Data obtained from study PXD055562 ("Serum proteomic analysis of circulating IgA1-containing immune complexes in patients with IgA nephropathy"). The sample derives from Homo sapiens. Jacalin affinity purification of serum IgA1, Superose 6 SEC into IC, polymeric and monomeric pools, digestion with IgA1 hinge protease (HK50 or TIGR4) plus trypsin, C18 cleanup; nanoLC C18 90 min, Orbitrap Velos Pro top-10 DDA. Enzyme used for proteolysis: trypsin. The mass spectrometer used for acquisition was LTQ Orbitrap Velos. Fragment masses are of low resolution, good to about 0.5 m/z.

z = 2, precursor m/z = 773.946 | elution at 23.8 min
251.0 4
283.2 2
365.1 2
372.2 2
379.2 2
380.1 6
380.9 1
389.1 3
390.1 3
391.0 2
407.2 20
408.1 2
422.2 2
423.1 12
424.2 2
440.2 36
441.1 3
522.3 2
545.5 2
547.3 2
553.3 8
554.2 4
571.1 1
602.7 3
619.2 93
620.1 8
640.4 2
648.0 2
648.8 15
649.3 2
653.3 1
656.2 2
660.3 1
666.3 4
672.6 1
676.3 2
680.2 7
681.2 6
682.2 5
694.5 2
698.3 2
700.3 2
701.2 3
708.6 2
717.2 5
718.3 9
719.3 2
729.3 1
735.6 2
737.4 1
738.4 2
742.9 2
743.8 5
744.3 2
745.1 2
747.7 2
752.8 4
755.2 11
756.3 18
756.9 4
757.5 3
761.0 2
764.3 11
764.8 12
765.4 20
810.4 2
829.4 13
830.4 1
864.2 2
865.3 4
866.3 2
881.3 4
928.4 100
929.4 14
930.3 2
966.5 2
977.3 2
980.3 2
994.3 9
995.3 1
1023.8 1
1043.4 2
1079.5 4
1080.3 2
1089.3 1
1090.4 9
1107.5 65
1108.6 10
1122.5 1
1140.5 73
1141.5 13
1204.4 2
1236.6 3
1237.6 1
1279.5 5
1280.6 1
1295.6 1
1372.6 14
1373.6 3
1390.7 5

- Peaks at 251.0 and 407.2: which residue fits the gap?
  Observed difference: 156.2. Matching residue: arginine (R). Residue mass: 156.1.

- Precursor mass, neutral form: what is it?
  Computed: 1545.877 Da. Method: (m/z − 1.00728) × 2.

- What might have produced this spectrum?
  LHRPDVYLLPPAR [99%]

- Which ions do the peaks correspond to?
    928.4 y8
  619.2 b5
  1140.5 y10
  1107.5 b9
  440.2 y4
  407.2 b3
  648.8 y11²⁺
  929.4 y8 M+1
  1372.6 b12
  829.4 y7
  1141.5 y10 M+1
  764.8 p-H2O²⁺
  423.1 y4-NH3
  1108.6 b9 M+1
  994.3 b8
  718.3 b6
  1090.4 b9-NH3
  620.1 b5 M+1
  553.3 y5
  1279.5 y11-NH3
  881.3 b7
  666.3 y6
  251.0 b2
  441.1 y4 M+1
  1373.6 b12 M+1
  701.2 b6-NH3
  389.1 b3-H2O
  422.2 y4-H2O
  864.2 b7-NH3
  966.5 a8
  1043.4 y9
  522.3 y9²⁺
  719.3 b6 M+1
  408.1 b3 M+1
  424.2 y4-NH3 M+1
  830.4 y7 M+1
  1280.6 y11-NH3 M+1
  995.3 b8 M+1

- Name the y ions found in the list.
  y4, y5, y6, y7, y8, y9, y10 and y11.

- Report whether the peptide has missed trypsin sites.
  Missed sites: 0.

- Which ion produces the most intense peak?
  m/z 928.4 is y8: the last 8 residues (VYLLPPAR), charge 1+.

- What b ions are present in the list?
  b2, b3, b5, b6, b7, b8, b9 and b12.